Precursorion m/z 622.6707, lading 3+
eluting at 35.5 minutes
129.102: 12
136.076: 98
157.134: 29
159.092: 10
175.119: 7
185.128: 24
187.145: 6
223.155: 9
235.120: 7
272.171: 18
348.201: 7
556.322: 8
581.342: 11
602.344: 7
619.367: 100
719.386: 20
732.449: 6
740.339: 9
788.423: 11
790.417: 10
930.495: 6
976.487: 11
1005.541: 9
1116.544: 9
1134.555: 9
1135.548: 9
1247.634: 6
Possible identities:
1) RGQTLYAADGTIPLHPR (prob. 0.99)
Modifications: none
Elemental formula: C82H132N26O24
Error: -0.3 ppm
Matched intensity: 71%
Neutral mass: 1864.990 Da
Order not shown by the fragments: R1-L5, G10-T11, P13-H15
Ions assigned:
129.102: 12 "?"
136.076: 98 "immonium Y"
157.134: 29 "?"
159.092: 10 "?"
175.119: 7 "y1"
185.128: 24 "?"
187.145: 6 "?"
223.155: 9 "?"
235.120: 7 "HP internal"
272.171: 18 "y2"
348.201: 7 "PLH internal"
556.322: 8 "b5"
581.342: 11 "?"
602.344: 7 "y5-NH3"
619.367: 100 "y5"
719.386: 20 "b6"
732.449: 6 "y6"
740.339: 9 "?"
788.423: 11 "?"
790.417: 10 "b7"
930.495: 6 "?"
976.487: 11 "b9"
1005.541: 9 "y9"
1116.544: 9 "b11-H2O"
1134.555: 9 "b11"
1135.548: 9 "?"
1247.634: 6 "b12"

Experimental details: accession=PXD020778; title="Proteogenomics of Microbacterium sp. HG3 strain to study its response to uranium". Source species: Microbacterium sp. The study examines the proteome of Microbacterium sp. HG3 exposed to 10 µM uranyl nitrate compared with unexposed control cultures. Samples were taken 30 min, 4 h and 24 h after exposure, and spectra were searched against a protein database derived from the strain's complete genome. Recorded for this sample: strain: HG3. Digestion of the proteins employed trypsin. MS used: Q Exactive HF.